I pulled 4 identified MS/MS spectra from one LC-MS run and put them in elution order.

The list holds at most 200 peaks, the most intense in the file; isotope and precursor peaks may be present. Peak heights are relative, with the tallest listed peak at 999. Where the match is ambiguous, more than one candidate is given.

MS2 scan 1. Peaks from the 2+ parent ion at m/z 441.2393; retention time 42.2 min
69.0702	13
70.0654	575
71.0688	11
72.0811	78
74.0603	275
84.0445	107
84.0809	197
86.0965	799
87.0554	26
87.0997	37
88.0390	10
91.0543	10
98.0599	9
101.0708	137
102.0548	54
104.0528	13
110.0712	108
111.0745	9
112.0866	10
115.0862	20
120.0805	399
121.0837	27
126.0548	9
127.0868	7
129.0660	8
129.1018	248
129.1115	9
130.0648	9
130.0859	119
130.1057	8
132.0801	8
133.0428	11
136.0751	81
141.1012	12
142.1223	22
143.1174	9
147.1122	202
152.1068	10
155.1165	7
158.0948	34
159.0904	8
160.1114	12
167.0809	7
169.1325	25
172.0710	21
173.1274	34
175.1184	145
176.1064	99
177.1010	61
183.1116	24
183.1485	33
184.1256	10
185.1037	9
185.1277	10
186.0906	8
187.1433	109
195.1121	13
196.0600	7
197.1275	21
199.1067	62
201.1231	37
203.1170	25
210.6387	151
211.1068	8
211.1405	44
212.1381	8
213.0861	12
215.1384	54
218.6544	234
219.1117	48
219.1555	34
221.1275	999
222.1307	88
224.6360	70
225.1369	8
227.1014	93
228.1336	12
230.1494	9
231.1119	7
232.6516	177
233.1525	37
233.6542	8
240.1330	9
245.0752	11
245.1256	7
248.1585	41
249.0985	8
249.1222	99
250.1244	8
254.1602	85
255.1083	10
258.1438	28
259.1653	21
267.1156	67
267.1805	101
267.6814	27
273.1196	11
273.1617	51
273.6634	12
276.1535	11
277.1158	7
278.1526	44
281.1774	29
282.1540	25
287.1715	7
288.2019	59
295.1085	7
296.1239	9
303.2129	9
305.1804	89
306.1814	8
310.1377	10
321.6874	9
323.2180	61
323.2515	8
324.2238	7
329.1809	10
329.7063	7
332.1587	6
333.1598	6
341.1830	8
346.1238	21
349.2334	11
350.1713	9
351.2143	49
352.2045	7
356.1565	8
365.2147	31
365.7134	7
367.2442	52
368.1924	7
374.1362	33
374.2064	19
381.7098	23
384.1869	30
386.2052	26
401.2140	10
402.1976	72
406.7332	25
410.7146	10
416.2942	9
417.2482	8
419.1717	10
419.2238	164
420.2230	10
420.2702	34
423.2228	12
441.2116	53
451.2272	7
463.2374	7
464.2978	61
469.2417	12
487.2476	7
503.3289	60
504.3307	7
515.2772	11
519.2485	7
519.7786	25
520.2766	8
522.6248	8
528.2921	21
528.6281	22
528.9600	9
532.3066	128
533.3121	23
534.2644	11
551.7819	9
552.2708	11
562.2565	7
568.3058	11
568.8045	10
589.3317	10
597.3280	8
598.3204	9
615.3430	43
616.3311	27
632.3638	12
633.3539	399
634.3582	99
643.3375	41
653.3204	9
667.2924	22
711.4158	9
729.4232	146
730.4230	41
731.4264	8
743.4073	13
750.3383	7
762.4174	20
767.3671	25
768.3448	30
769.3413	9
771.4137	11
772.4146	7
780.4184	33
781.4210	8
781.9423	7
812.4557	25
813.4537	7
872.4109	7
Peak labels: 147.1122 -> y1+; 248.1585 -> y2+; 305.1804 -> y3+; 419.2238 -> y4+; 532.3066 -> y5+; 633.3539 -> y6+; 780.4184 -> y7+; 249.1222 -> b2+; 350.1713 -> b3+; 129.1018 -> y1-H2O+; 130.0859 -> y1-NH3+; 230.1494 -> y2-H2O+; 287.1715 -> y3-H2O+; 401.2140 -> y4-H2O+; 402.1976 -> y4-NH3+; 515.2772 -> y5-NH3+; 258.1438 -> y5-NH3++; 615.3430 -> y6-H2O+; 616.3311 -> y6-NH3+; 762.4174 -> y7-H2O+; 381.7098 -> y7-H2O++; 231.1119 -> b2-H2O+; 332.1587 -> b3-H2O+; 74.0603 -> a1+; 221.1275 -> a2+; 172.0710 -> internal NG; 187.1433 -> internal TL-CO; 197.1275 -> internal TL-H2O; 215.1384 -> internal TL; 228.1336 -> internal LN; 255.1083 -> internal NGT-H2O; 273.1196 -> internal NGT; 329.1809 -> internal TLN; 84.0809 -> imm. K-NH3; 86.0965 -> imm. L/I; 87.0554 -> imm. N; 120.0805 -> imm. F; 87.0997 -> imm. L/I iso1; 121.0837 -> imm. F iso1; 222.1307 -> a2+ iso1; 250.1244 -> b2+ iso1; 306.1814 -> y3+ iso1; 420.2230 -> y4+ iso1; 533.3121 -> y5+ iso1; 634.3582 -> y6+ iso1; 781.4210 -> y7+ iso1
Ranked matches: {"TFTLNGTK": 0.99}
Apparently also in the isolation window: LPRPPPPEM[+15.9949]PESLKR (4+, m/z 440.74): 175.1184 -> y1+; 303.2129 -> y2+; 367.2442 -> b3+; 416.2942 -> y3+; 464.2978 -> b4+; 503.3289 -> y4+; 729.4232 -> y6+

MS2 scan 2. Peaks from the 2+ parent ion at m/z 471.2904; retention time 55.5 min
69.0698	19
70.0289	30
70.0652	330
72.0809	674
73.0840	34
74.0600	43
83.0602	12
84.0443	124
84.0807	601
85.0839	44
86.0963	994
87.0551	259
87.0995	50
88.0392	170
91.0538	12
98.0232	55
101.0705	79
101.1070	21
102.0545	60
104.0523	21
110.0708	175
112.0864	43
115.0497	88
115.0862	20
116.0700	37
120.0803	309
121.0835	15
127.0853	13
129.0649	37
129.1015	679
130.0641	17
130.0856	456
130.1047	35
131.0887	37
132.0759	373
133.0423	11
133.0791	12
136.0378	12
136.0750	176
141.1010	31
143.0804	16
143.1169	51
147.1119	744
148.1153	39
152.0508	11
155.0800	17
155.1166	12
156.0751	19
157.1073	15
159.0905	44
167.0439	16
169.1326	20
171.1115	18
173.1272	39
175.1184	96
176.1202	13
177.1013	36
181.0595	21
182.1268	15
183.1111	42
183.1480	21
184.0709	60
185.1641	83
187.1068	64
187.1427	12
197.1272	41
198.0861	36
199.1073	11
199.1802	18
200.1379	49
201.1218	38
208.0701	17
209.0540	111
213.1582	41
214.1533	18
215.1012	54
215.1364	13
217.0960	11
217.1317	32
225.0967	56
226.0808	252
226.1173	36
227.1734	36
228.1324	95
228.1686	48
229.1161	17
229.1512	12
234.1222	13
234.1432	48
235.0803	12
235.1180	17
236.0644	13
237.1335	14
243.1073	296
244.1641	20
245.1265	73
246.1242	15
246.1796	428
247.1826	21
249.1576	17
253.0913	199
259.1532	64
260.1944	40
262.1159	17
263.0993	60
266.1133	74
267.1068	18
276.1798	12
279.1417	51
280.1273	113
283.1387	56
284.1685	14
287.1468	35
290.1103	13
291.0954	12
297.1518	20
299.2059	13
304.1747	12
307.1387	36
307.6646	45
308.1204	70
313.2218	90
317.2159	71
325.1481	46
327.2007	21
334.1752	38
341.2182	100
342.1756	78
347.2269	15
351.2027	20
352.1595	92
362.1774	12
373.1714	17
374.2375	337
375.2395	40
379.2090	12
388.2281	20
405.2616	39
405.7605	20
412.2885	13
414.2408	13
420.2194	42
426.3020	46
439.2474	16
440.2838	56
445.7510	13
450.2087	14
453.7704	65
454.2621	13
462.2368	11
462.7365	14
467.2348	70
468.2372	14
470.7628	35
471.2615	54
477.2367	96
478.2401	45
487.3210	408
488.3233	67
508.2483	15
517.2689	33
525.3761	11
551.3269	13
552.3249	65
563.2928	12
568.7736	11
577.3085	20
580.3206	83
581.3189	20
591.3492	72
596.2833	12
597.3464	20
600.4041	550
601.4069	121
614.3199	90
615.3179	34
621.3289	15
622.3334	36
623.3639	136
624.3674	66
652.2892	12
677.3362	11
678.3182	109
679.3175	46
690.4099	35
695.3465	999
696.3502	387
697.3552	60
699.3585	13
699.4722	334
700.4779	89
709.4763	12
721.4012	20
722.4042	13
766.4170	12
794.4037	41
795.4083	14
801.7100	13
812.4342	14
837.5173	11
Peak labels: 147.1119 -> y1+; 260.1944 -> y2+; 317.2159 -> y3+; 374.2375 -> y4+; 487.3210 -> y5+; 244.1641 -> y5++; 600.4041 -> y6+; 699.4722 -> y7+; 243.1073 -> b2+; 342.1756 -> b3+; 129.1015 -> y1-H2O+; 130.0856 -> y1-NH3+; 299.2059 -> y3-H2O+; 225.0967 -> b2-H2O+; 226.0808 -> b2-NH3+; 325.1481 -> b3-NH3+; 87.0551 -> a1+; 228.1324 -> internal LGG; 341.2182 -> internal QVI; 72.0809 -> imm. V; 84.0443 -> imm. Q-NH3; 84.0807 -> imm. K-NH3; 86.0963 -> imm. L/I; 101.0705 -> imm. Q; 101.1070 -> imm. K; 73.0840 -> imm. V iso1; 85.0839 -> imm. K-NH3 iso1; 87.0995 -> imm. L/I iso1; 130.1047 -> y1-H2O+ iso1; 131.0887 -> y1-NH3+ iso1; 148.1153 -> y1+ iso1; 375.2395 -> y4+ iso1; 488.3233 -> y5+ iso1; 601.4069 -> y6+ iso1; 700.4779 -> y7+ iso1
Ranked matches: {"NQVILGGIK": 0.99}

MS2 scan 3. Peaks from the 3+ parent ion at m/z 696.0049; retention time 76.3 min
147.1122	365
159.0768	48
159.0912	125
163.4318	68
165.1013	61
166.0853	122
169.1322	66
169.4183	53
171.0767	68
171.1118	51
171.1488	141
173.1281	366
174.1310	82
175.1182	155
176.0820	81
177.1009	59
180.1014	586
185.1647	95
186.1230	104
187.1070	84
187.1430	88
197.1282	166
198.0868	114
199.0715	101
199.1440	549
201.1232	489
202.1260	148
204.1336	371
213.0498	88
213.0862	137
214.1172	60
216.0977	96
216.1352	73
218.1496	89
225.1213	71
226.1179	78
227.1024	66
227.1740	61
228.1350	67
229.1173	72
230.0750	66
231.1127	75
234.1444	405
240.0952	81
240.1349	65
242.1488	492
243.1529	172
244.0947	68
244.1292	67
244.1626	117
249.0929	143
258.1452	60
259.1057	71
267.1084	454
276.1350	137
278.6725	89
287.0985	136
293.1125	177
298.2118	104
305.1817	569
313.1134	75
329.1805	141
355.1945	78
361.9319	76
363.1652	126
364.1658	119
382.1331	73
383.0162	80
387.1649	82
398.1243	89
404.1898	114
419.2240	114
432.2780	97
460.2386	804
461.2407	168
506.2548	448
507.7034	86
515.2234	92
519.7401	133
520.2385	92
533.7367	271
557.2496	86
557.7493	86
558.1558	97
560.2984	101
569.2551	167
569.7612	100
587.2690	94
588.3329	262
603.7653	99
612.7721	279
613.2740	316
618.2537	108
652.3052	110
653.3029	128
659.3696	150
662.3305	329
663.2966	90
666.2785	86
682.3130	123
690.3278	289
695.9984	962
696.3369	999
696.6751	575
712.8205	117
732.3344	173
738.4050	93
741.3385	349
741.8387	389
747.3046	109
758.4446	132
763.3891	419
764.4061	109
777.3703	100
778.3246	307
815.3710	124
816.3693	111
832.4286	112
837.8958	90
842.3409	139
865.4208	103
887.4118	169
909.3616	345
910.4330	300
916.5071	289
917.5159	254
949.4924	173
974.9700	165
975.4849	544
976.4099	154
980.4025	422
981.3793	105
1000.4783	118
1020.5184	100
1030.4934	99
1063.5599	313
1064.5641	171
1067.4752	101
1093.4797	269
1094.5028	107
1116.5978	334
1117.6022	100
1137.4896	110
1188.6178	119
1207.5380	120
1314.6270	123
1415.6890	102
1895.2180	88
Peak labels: 147.1122 -> y1+; 204.1336 -> y2+; 305.1817 -> y3+; 419.2240 -> y4+; 506.2548 -> y5+; 763.3891 -> y8+; 949.4924 -> y10+; 1020.5184 -> y11+; 738.4050 -> y14++; 974.9700 -> y18++; 267.1084 -> b2+; 382.1331 -> b3+; 533.7367 -> b8++; 1137.4896 -> b9+; 569.2551 -> b9++; 612.7721 -> b10++; 712.8205 -> b12++; 741.3385 -> b13++; 186.1230 -> y2-H2O+; 187.1070 -> y2-NH3+; 603.7653 -> b10-H2O++; 653.3029 -> b11-H2O++; 732.3344 -> b13-H2O++; 690.3278 -> p-NH3+++; 695.9984 -> p+++; 226.1179 -> internal GVS-H2O; 240.1349 -> internal ASV-H2O; 244.1292 -> internal GVS; 258.1452 -> internal ASV; 159.0912 -> imm. W; 569.7612 -> b9++ iso1; 613.2740 -> b10++ iso1; 696.3369 -> p+++ iso1; 696.6751 -> p+++ iso2; 741.8387 -> b13++ iso1
Ranked matches: {"HEDNDRLWASVTGVSNTGK": 0.99}

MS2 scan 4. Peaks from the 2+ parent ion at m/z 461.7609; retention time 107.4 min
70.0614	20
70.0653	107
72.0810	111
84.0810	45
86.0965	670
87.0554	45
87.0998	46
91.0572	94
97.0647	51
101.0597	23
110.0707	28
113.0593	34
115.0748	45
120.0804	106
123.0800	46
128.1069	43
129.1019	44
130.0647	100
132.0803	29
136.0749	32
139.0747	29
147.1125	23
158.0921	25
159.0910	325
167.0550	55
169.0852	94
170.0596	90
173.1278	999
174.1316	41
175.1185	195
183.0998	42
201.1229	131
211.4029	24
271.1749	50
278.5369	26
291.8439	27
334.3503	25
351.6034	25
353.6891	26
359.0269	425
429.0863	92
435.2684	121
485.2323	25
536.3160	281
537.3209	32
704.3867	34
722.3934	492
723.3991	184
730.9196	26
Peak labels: 175.1185 -> y1+; 435.2684 -> y3+; 536.3160 -> y4+; 722.3934 -> y5+; 201.1229 -> b2+; 158.0921 -> y1-NH3+; 271.1749 -> y2-NH3+; 704.3867 -> y5-H2O+; 173.1278 -> a2+; 86.0965 -> imm. L/I; 120.0804 -> imm. F; 159.0910 -> imm. W; 87.0998 -> imm. L/I iso1; 174.1316 -> a2+ iso1; 537.3209 -> y4+ iso1; 723.3991 -> y5+ iso1
Ranked matches: {"SIWTFLR": 0.90, "SLWTFIR": 0.05}

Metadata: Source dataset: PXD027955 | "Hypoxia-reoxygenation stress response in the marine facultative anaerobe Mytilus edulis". Taxon: Mytilus edulis. Sample conditions: material: digestive gland mitochondria; extract: phosphoprotein enrichment; treatment: normoxic control. Protein digestion was performed with trypsin. MS used: Q Exactive.